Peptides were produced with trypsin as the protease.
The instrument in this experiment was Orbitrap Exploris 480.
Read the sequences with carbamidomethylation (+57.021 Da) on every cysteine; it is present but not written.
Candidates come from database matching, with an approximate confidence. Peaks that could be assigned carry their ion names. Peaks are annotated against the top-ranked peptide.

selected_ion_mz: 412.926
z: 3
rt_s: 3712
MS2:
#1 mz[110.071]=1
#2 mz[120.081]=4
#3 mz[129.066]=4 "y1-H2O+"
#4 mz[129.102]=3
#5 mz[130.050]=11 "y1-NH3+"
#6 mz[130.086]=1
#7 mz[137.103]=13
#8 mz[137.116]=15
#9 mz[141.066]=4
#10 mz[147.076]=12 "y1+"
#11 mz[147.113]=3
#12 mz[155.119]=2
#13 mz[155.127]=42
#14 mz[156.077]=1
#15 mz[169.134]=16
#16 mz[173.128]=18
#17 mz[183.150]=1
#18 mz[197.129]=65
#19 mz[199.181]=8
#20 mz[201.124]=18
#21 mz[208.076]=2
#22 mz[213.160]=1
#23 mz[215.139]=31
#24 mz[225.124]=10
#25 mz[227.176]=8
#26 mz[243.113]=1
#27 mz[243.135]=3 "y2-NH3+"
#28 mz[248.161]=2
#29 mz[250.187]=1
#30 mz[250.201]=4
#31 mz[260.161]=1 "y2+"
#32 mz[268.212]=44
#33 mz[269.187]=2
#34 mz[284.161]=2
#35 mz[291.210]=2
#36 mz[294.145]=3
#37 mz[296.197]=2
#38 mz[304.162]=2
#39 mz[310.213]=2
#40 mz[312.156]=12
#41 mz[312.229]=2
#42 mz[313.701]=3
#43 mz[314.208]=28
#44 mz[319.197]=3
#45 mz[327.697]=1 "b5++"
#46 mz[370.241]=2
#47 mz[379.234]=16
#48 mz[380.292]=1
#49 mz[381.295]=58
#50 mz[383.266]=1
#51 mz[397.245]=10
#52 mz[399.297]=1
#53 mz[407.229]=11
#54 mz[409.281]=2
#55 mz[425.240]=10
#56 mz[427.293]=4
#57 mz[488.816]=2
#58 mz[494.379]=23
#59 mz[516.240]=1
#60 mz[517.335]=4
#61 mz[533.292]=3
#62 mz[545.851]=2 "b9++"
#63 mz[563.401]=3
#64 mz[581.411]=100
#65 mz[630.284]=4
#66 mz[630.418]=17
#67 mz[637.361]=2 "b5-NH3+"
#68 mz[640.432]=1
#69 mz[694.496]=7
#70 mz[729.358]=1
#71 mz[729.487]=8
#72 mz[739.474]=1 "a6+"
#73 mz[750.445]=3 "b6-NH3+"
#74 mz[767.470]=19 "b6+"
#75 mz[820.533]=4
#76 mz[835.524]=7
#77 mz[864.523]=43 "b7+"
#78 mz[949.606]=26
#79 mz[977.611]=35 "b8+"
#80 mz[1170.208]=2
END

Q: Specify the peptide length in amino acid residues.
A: Residues: 10.

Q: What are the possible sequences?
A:
#1 RRPMILPIIQ (firm, 98%)

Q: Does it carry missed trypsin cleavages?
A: The sequence shows 1: after R1.

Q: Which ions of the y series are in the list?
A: y1 and y2.

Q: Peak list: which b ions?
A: b5, b6, b7, b8 and b9.

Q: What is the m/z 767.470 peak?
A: The identity of the m/z 767.470 peak is b6+: the first 6 residues (RRPMIL), charge 1+.